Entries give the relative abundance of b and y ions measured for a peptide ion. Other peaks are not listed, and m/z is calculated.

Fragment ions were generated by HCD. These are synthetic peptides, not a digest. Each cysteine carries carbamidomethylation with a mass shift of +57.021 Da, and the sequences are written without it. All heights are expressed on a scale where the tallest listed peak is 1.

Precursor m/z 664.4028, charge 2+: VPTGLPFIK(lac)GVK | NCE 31
	147.1128 0.10 y1
	197.1284 0.19 b2
	246.1812 0.01 y2
	298.1761 0.11 b3
	303.2027 0.08 y3
	355.1976 0.11 b4
	430.7657 0.08 y7^2
	468.2816 0.19 b5
	487.3077 0.07 y8^2
	503.3188 0.11 y4
	565.3344 0.01 b6
	566.3422 0.01 y10^2
	614.8687 0.36 y11^2
	616.4028 0.08 y5
	712.4028 0.01 b7
	763.4713 0.05 y6
	825.4869 0.01 b8
	860.5240 1.00 y7
	973.6081 0.05 y8
	1025.6030 0.01 b9
	1030.6295 0.25 y9
	1082.6245 0.01 b10
	1131.6772 0.24 y10
	1181.6929 0.01 b11
	1228.7300 0.04 y11

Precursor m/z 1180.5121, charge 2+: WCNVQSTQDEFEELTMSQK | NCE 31
	147.1128 0.23 y1
	275.1714 0.06 y2
	347.1172 0.97 b2
	362.2034 0.63 y3
	461.1602 0.37 b3
	493.2439 0.53 y4
	560.2286 1.00 b4
	594.2916 0.80 y5
	688.2872 0.11 b5
	707.3756 0.36 y6
	793.3561 0.08 y13^2
	836.8722 0.12 y14^2
	965.4608 0.27 y8
	1007.4572 0.13 y17^2
	1112.5293 0.43 y9
	1356.5988 0.44 y11
	1484.6573 0.42 y12
	1585.7051 0.03 y13
	1672.7371 0.05 y14
	1800.7957 0.06 y15
	1899.8640 0.05 y16

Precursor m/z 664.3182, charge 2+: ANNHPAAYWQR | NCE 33
	175.1190 0.07 y1
	186.0873 0.04 b2
	300.1302 0.02 b3
	437.1891 0.11 b4
	446.2272 0.05 y7^2
	489.2568 0.03 y3
	514.7567 0.04 y8^2
	652.3202 0.04 y4
	676.3162 0.02 b7
	723.3573 0.04 y5
	794.3944 0.10 y6
	839.3795 0.02 b8
	891.4471 1.00 y7
	1028.5061 0.05 y8

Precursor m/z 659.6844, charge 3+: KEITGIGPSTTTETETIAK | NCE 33
	147.1128 0.65 y1
	218.1499 0.54 y2
	258.1448 0.28 b2
	331.2340 0.27 y3
	371.2289 0.36 b3
	432.2816 0.22 y4
	529.2980 0.36 b5
	561.3243 0.17 y5
	642.3821 0.83 b6
	662.3719 0.76 y6
	699.4036 0.79 b7
	791.4146 0.72 y7
	860.4542 0.25 y17^2
	883.4883 0.18 b9
	892.4622 1.00 y8
	984.5360 0.13 b10
	993.5099 0.48 y9
	1094.5576 0.20 y10
	1181.5896 0.18 y11

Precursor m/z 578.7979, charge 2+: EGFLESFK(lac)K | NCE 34
	147.1128 0.24 y1
	187.0713 0.36 b2
	334.1397 0.25 b3
	347.2289 0.69 y2
	494.2973 0.28 y3
	581.3293 0.92 y4
	710.3719 1.00 y5
	823.4560 0.59 y6
	970.5244 0.08 y7
	1027.5459 0.07 y8

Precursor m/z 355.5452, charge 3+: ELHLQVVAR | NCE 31
	123.5817 0.01 y2^2
	173.1159 0.08 y3^2
	175.1190 0.42 y1
	222.6501 0.02 y4^2
	243.1339 0.01 b2
	246.1561 0.82 y2
	311.1714 0.02 b5^2
	343.2214 0.01 y6^2
	345.2245 1.00 y3
	380.1928 0.03 b3
	410.2398 0.01 b7^2
	411.7509 0.01 y7^2
	444.2929 0.26 y4
	468.2929 0.01 y8^2
	572.3515 0.03 y5
	621.3355 0.06 b5
	685.4355 0.01 y6
	720.4039 0.02 b6

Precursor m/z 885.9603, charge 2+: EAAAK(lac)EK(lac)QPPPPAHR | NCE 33
	175.1190 0.19 y1
	312.1779 0.05 y2
	386.2166 0.03 y7^2
	480.2677 0.05 y4
	543.2773 0.07 b5
	577.3205 0.16 y5
	672.3199 0.04 b6
	674.3733 0.20 y6
	771.4260 1.00 y7
	872.4360 0.04 b7
	899.4846 0.13 y8
	1099.6007 0.10 y9
	1228.6433 0.11 y10
	1428.7594 0.04 y11

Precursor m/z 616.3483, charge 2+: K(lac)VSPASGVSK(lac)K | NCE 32
	147.1128 0.20 y1
	278.1605 0.01 b5^2
	300.1918 0.40 b2
	347.2289 0.06 y2
	387.2238 0.36 b3
	423.2400 0.06 y8^2
	434.2609 0.18 y3
	466.7560 0.10 y9^2
	533.3293 0.03 y4
	590.3508 0.05 y5
	677.3828 0.08 y6
	699.3672 0.03 b7
	748.4199 0.04 y7
	798.4356 0.02 b8
	845.4727 0.52 y8
	885.4677 0.01 b9
	932.5048 1.00 y9
	1031.5731 0.09 y10

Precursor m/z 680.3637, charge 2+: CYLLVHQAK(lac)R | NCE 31
	175.1190 1.00 y1
	356.1985 0.05 y5^2
	375.2350 0.08 y2
	393.7020 0.04 b6^2
	405.7327 0.07 y6^2
	437.1853 0.07 b3
	446.2722 0.15 y3
	462.2747 0.04 y7^2
	518.8167 0.13 y8^2
	574.3307 0.32 y4
	600.3484 0.07 y9^2
	711.3896 0.88 y5
	810.4581 0.63 y6
	923.5421 0.57 y7
	1036.6262 0.22 y8
	1199.6896 0.01 y9

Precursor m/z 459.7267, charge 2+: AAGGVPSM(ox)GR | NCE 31
	143.0815 0.20 b2
	175.1190 0.06 y1
	200.1030 0.03 b3
	232.1404 0.06 y2
	257.1244 0.28 b4
	282.1339 0.14 y5^2
	356.1928 0.11 b5
	379.1758 0.01 y3
	424.2082 0.01 y9^2
	466.2079 0.02 y4
	540.2776 0.04 b7
	563.2606 1.00 y5
	719.3505 0.02 y7
	776.3719 0.19 y8

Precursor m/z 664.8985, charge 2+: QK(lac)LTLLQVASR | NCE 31
	175.1190 0.26 y1
	262.1510 0.09 y2
	329.1819 0.29 b2
	333.1881 0.20 y3
	393.7452 0.01 y7^2
	432.2565 0.11 y4
	442.2660 0.07 b3
	500.8111 0.01 y9^2
	560.3151 0.35 y5
	656.3978 1.00 b5
	673.3992 0.49 y6
	786.4832 0.36 y7
	887.5309 0.53 y8
	1000.6149 0.59 y9
	1154.6780 0.01 b10
	1200.7311 0.02 y10

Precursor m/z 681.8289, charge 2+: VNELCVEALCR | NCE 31
	175.1190 1.00 y1
	214.1186 0.71 b2
	335.1496 0.24 y2
	343.1612 0.81 b3
	448.2337 0.20 y3
	456.2453 0.13 b4
	519.2708 0.37 y4
	632.2947 0.07 y10^2
	648.3134 0.63 y5
	747.3818 0.73 y6
	907.4124 0.98 y7
	1020.4965 0.43 y8
	1028.5081 0.03 b9
	1149.5391 0.36 y9
	1263.5820 0.01 y10

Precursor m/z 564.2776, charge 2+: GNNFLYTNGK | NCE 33
	147.1128 0.12 y1
	172.0717 0.36 b2
	204.1343 0.21 y2
	286.1146 0.20 b3
	318.1772 0.36 y3
	419.2249 0.58 y4
	433.1830 0.09 b4
	546.2671 0.03 b5
	582.2882 1.00 y5
	695.3723 0.78 y6
	842.4407 0.27 y7
	956.4836 0.12 y8

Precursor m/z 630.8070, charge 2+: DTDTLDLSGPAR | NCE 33
	175.1190 0.31 y1
	217.0819 0.35 b2
	246.1561 0.03 y2
	332.1089 0.09 b3
	343.2088 0.10 y3
	400.2303 0.37 y4
	433.1565 0.24 b4
	487.2623 0.58 y5
	546.2406 0.04 b5
	600.3464 0.52 y6
	661.2675 0.02 b6
	715.3734 1.00 y7
	828.4574 0.41 y8
	929.5051 0.25 y9
	1015.4578 0.07 b10
	1044.5320 0.30 y10